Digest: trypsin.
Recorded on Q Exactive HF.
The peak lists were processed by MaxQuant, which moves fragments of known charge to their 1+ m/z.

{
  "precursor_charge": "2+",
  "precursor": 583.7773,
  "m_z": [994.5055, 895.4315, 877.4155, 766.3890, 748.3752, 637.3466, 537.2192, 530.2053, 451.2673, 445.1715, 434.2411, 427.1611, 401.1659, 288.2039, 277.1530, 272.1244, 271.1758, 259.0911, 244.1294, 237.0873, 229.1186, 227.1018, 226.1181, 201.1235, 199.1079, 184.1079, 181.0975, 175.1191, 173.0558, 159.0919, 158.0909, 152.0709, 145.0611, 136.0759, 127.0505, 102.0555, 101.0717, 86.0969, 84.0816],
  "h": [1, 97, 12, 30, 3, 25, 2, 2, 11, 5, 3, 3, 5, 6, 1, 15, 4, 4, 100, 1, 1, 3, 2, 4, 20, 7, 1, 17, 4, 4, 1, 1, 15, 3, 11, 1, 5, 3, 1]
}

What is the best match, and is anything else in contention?
[Carbamidomethyl]-DVEEWYIR [probable, 85%]; D[Carbamidomethyl]VEEWYIR [outside chance, 5%]
Same sequence; the site is what is uncertain.

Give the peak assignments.
- 175.1191: y1
- 288.2039: y2
- 451.2673: y3
- 637.3466: y4
- 766.3890: y5
- 895.4315: y6
- 994.5055: y7
- 173.0558: b1
- 272.1244: b2
- 401.1659: b3
- 530.2053: b4
- 158.0909: y1-NH3
- 271.1758: y2-NH3
- 434.2411: y3-NH3
- 748.3752: y5-H2O
- 877.4155: y6-H2O
- 145.0611: a1
- 244.1294: a2
- 201.1235: int(VE-CO)
- 229.1186: int(VE)
- 259.0911: int(EE)
- 277.1530: int(YI)
- 427.1611: int(EEW-H2O)
- 445.1715: int(EEW)
- 86.0969: imm. L/I
- 102.0555: imm. E
- 136.0759: imm. Y
- 159.0919: imm. W